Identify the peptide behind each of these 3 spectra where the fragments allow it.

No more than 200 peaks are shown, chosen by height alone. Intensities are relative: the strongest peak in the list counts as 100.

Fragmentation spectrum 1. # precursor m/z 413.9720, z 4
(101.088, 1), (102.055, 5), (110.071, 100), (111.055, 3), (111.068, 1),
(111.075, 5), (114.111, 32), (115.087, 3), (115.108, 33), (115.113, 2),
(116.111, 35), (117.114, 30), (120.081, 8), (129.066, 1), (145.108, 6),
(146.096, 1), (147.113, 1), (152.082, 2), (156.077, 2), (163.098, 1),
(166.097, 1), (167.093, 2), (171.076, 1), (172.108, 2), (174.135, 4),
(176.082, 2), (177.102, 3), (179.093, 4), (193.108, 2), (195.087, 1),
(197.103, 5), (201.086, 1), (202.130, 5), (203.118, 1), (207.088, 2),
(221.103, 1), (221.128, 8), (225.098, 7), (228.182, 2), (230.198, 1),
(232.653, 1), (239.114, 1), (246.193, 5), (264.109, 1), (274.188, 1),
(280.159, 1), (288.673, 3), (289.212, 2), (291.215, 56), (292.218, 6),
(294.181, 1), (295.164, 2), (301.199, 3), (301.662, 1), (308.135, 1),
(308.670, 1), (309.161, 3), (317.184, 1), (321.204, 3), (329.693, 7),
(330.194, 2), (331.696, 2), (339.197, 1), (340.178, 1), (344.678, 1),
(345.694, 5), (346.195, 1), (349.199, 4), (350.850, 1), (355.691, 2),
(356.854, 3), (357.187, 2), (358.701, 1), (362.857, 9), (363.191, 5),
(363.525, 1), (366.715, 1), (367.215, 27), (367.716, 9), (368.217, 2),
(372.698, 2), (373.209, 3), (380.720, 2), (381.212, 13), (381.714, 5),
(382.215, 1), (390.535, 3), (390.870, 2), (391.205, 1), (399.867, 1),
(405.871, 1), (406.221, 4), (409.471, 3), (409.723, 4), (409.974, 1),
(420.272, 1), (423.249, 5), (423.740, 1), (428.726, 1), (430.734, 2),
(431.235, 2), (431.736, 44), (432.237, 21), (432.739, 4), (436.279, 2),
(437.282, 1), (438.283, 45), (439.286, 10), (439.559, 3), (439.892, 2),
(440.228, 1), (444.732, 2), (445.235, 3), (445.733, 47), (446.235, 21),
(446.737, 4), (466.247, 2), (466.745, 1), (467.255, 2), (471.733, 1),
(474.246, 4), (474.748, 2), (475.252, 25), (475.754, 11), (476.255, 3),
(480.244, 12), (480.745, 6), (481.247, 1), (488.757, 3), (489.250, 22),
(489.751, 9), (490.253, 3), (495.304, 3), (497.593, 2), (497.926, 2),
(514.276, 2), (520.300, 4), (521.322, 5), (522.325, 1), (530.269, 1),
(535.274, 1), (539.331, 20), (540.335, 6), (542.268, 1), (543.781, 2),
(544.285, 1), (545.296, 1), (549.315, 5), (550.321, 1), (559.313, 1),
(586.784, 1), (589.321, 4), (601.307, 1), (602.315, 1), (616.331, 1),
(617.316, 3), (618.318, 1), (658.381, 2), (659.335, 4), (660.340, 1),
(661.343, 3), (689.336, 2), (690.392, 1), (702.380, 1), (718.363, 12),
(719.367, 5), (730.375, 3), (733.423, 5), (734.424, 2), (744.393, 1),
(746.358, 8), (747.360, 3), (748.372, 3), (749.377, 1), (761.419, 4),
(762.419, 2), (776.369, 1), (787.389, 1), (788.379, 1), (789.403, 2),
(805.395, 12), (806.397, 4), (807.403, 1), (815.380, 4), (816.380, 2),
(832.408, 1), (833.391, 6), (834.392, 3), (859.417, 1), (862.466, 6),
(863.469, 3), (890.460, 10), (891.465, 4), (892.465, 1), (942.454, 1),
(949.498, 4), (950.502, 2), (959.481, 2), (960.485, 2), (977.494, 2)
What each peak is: 102.055 imm E; 110.071 imm H; 111.075 imm H M+1; 114.111 reporter ion; 115.108 reporter ion; 115.113 reporter ion; 116.111 reporter ion; 117.114 reporter ion; 120.081 imm F; 129.066 int(GA); 145.108 whole tag; 174.135 a_1; 197.103 int(SH-CO); 201.086 int(AE); 202.130 b_1; 207.088 int(SH-H2O); 221.103 int(HT-H2O); 225.098 int(SH); 239.114 int(HT); 274.188 y_1-NH3; 280.159 b_4-NH3++; 288.673 b_4++; 291.215 y_1; 292.218 y_1 M+1; 308.670 b_5-NH3++; 317.184 b_5++; 321.204 a_2; 329.693 y_4-H2O++; 330.194 y_4-H2O++ M+1; 345.694 b_6++; 346.195 b_6++ M+1; 349.199 b_2; 372.698 b_7-NH3++; 373.209 y_5-H2O++; 381.212 b_7++; 381.714 b_7++ M+1; 382.215 b_7++ M+2; 405.871 b_11+++; 406.221 b_3; 409.471 prec-H2O++++; 409.723 prec-H2O++++ M+1; 409.974 prec-H2O++++ M+2; 420.272 y_2-H2O; 432.237 int(FGR(me)G); 438.283 y_2; 439.286 y_2 M+1; 445.733 b_8++; 446.235 b_8++ M+1; 446.737 b_8++ M+2; 480.244 b_9-H2O++; 480.745 b_9-H2O++ M+1; 481.247 b_9-H2O++ M+2; 489.250 b_9++; 489.751 b_9++ M+1; 490.253 b_9++ M+2; 521.322 y_3-H2O; 522.325 y_3-H2O M+1; 530.269 y_9-H2O++; 539.331 y_3; 540.335 y_3 M+1; 559.313 b_4-NH3; 616.331 b_5-NH3; 658.381 y_4-H2O; 733.423 a_7; 734.424 a_7 M+1; 744.393 b_7-NH3; 761.419 b_7; 762.419 b_7 M+1; 862.466 a_8; 863.469 a_8 M+1; 890.460 b_8; 891.465 b_8 M+1; 892.465 b_8 M+2; 949.498 a_9; 950.502 a_9 M+1; 959.481 b_9-H2O; 960.485 b_9-H2O M+1; 977.494 b_9
Rank 1: (itraq4)-GFGR(me)GGAESHTFK(itraq4)
Confidence in the match: medium, 80%
Not ruled out: something else [very low, 20%]

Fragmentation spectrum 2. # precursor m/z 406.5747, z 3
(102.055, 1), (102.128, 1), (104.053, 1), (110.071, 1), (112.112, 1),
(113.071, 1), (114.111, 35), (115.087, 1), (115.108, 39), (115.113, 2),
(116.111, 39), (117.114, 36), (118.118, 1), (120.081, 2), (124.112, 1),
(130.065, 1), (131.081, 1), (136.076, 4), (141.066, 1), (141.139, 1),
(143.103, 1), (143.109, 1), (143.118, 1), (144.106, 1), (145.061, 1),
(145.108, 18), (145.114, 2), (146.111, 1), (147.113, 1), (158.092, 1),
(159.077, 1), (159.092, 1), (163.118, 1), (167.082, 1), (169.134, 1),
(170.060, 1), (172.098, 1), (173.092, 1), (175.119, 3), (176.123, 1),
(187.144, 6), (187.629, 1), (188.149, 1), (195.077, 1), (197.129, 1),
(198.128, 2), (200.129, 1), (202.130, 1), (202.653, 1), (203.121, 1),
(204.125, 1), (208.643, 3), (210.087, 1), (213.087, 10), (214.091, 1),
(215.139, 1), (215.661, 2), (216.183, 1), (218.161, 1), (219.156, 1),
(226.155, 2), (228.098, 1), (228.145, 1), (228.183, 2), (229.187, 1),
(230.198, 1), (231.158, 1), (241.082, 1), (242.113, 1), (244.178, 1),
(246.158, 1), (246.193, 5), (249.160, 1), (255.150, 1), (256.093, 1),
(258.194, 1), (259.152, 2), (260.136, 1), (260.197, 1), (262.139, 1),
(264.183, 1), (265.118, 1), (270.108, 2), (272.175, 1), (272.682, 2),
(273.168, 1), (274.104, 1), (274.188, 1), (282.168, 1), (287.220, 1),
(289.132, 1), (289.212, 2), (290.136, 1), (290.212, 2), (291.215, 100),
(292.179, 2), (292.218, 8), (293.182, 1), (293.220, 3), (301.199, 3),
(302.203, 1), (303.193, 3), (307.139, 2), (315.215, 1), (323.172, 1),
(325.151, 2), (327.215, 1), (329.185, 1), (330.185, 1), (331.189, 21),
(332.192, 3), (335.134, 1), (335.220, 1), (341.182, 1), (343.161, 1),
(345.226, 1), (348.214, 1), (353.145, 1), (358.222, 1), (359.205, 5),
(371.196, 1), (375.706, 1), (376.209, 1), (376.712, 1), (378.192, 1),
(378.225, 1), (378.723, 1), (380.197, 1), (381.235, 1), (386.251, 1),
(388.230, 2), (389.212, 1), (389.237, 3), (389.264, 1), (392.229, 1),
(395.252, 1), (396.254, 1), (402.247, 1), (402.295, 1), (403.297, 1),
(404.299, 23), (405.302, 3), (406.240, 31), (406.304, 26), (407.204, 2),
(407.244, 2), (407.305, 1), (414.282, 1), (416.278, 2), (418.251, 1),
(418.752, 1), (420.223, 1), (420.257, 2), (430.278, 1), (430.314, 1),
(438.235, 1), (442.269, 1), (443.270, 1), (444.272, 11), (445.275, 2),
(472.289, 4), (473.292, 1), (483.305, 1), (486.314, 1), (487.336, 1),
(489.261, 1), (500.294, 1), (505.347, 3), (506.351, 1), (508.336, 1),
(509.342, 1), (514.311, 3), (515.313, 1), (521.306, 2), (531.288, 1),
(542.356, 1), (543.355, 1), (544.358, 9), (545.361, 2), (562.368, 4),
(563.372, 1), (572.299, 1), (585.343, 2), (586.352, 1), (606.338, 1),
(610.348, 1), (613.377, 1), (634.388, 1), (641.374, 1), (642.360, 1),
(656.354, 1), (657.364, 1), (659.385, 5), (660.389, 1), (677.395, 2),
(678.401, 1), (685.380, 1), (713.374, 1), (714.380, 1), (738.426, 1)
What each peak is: 114.111 reporter ion; 115.108 reporter ion; 115.113 reporter ion; 116.111 reporter ion; 117.114 reporter ion; 118.118 reporter ion M+1; 131.081 int(GT-CO); 141.066 int(GT-H2O); 145.108 whole tag; 146.111 whole tag M+1; 159.077 int(GT); 159.092 imm W; 187.144 int(TL-CO); 188.149 int(TL-CO) M+1; 197.129 int(TL-H2O); 202.653 y_2++; 213.087 int(PN(deam)); 214.091 int(PN(deam)) M+1; 215.139 int(TL); 256.093 int(N(deam)GT-H2O); 270.108 int(PN(deam)G); 272.682 y_4-H2O++; 274.104 int(N(deam)GT); 274.188 y_1-NH3; 291.215 y_1; 292.218 y_1 M+1; 293.220 y_1 M+2; 303.193 a_1; 331.189 b_1; 332.192 b_1 M+1; 404.299 y_2; 405.302 y_2 M+1; 416.278 a_2; 444.272 b_2; 445.275 b_2 M+1; 487.336 y_3-H2O; 505.347 y_3; 506.351 y_3 M+1; 544.358 y_4-H2O; 545.361 y_4-H2O M+1; 562.368 y_4; 563.372 y_4 M+1; 656.354 b_4; 659.385 y_5-H2O; 660.389 y_5-H2O M+1; 677.395 y_5; 678.401 y_5 M+1; 685.380 a_5; 713.374 b_5; 714.380 b_5 M+1
Rank 1: (itraq4)-WLPN(deam)GTLK(itraq4)
Confidence in the match: high, 99%
Chemical formula: C52[13C]6H92N12[15N]2O14; Error: -3.0 ppm; Share of listed intensity explained: 67%; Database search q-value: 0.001; Residues the ladder does not order: none

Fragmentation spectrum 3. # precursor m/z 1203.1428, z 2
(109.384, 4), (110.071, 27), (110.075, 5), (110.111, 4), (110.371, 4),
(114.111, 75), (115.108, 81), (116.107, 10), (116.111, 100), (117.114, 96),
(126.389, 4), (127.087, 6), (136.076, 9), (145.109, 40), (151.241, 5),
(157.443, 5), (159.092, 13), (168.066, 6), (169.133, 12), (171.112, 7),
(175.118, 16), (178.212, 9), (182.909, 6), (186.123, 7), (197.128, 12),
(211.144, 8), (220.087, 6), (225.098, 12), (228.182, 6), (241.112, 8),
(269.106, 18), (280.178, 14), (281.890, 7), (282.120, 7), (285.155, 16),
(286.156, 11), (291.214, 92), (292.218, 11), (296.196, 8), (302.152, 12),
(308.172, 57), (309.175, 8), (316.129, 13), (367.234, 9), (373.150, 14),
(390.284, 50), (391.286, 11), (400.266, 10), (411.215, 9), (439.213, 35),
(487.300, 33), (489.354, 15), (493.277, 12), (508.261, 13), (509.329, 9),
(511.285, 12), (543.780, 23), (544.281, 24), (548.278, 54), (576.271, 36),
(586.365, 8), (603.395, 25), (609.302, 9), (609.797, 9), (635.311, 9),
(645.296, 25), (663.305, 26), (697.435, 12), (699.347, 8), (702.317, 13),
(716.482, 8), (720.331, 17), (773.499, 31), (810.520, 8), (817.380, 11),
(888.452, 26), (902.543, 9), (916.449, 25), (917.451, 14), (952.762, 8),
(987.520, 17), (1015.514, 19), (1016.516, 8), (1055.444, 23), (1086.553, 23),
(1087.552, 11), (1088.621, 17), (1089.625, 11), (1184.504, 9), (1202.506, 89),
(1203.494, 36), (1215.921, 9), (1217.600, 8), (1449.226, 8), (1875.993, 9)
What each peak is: 110.071 imm H; 114.111 reporter ion; 115.108 reporter ion; 116.107 reporter ion; 116.111 reporter ion; 117.114 reporter ion; 136.076 imm Y; 145.109 whole tag; 159.092 imm W; 169.133 int(PV-CO); 171.112 int(VA); 197.128 int(PV); 225.098 int(HS); 241.112 int(MH-CO); 269.106 int(MH); 280.178 a_1; 282.120 int(HSG); 285.155 int(GLN); 286.156 int(VW); 291.214 y_1; 292.218 y_1 M+1; 296.196 int(PVV); 302.152 int(VAM); 308.172 b_1; 309.175 b_1 M+1; 316.129 int(WE); 367.234 int(PVVA); 373.150 int(WEG); 390.284 y_2; 391.286 y_2 M+1; 411.215 a_2; 439.213 b_2; 489.354 y_3; 543.780 b_9++; 544.281 b_9++ M+1; 548.278 a_3; 576.271 b_3; 586.365 y_4-NH3; 603.395 y_4; 609.302 b_10++; 635.311 a_4; 645.296 b_4-H2O; 663.305 b_4; 702.317 b_5-H2O; 716.482 y_5; 720.331 b_5; 773.499 y_6; 817.380 b_6; 888.452 a_7; 902.543 y_7; 916.449 b_7; 917.451 b_7 M+1; 987.520 a_8; 1015.514 b_8; 1016.516 b_8 M+1; 1086.553 b_9; 1087.552 b_9 M+1; 1088.621 y_8; 1089.625 y_8 M+1; 1217.600 b_10
Rank 1: (itraq4)-YMHSGPVVAMVWEGLNVVK(itraq4) as its M+1 isotope
Confidence in the match: high, 99%
Chemical formula: C105[13C]6H174N26[15N]2O27S2; Share of listed intensity explained: 77%; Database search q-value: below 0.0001; Residues the ladder does not order: none

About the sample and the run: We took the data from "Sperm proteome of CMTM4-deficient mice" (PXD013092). The sample derives from Mus musculus. Enzyme used for proteolysis: trypsin. Measured on Q Exactive.